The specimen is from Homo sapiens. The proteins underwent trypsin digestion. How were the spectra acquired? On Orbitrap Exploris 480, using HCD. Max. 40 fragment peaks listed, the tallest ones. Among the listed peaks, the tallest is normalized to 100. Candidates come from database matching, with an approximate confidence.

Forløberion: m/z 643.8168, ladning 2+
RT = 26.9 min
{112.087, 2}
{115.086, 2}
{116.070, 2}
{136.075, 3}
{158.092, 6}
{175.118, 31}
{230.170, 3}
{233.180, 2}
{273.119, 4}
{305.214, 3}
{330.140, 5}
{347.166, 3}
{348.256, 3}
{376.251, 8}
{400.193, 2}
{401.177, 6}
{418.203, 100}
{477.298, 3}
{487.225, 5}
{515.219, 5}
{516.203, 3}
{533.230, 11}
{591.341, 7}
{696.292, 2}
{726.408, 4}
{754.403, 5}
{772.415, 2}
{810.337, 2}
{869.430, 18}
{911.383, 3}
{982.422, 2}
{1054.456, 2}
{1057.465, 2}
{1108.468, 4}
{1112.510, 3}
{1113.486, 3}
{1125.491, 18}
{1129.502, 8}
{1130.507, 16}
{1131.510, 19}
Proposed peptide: [+304.2071]-ATNYN[+0.9840]AGDR
Assignment confidence: near certain
Mass error: -2.6 ppm
Intensity explained: 72%
Backbone bonds with an ion: 7 of 8
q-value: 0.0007
Precursor neutral mass: 1285.619 Da
Ion assignments:
- 175.12: y1
- 347.17: y3
- 418.20: y4
- 533.23: y5
- 696.29: y6
- 810.34: y7
- 911.38: y8
- 376.25: b1
- 477.30: b2
- 591.34: b3
- 754.40: b4
- 869.43: b5
- 1112.51: b8
- 158.09: y1-NH3
- 273.12: y2-NH3
- 330.14: y3-NH3
- 400.19: y4-H2O
- 401.18: y4-NH3
- 515.22: y5-H2O
- 516.20: y5-NH3
- 348.26: a1
- 726.41: a4
- 112.09: R-NH3 immonium
- 136.08: Y immonium
- 305.21: tag ion